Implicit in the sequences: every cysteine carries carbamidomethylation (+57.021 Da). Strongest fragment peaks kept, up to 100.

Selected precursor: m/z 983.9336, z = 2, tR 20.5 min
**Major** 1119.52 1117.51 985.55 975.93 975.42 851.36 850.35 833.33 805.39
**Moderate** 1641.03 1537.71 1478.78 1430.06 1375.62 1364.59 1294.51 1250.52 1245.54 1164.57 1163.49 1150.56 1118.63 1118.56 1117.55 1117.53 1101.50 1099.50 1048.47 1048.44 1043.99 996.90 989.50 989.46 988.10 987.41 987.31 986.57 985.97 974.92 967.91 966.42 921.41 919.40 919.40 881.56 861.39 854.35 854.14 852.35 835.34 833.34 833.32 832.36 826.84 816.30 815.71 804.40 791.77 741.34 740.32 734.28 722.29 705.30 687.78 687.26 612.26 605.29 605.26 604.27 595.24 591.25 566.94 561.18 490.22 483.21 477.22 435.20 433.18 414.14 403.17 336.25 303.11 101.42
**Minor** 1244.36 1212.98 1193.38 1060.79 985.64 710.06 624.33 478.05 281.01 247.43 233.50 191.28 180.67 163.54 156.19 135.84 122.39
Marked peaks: y4+ = 490.22 | y5+ = 604.27 | y7+ = 804.40 | y8+ = 919.40 | y10+ = 1117.51 | y15++ = 861.39 | b3+ = 303.11 | b6+ = 722.29 | b7+ = 850.35 | b9+ = 1048.44 | b10+ = 1163.49 | b11+ = 1250.52 | y10-H2O+ = 1099.50 | b4-NH3+ = 414.14 | b7-NH3+ = 833.32 | prec-H2O++ = 974.92 | prec-NH3++ = 975.42
Shortlist:
1. MNGQYQQPTDSLNNDNK - 0.99
Formula: C79H123N25O32S
Calculated mass: 1965.8487 Da
Precursor mass error: +2.0 ppm
Matched intensity: 32%
Bonds covered: 9 of 16
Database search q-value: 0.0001
Precursor neutral mass: 1965.853 Da

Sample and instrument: organism=Homo sapiens. Conditions of this sample: strain: HEK293T; material: cell lysate; extract: TiO2 phosphopeptide enrichment; genotype: GFP only (control). Cleavage enzyme: trypsin.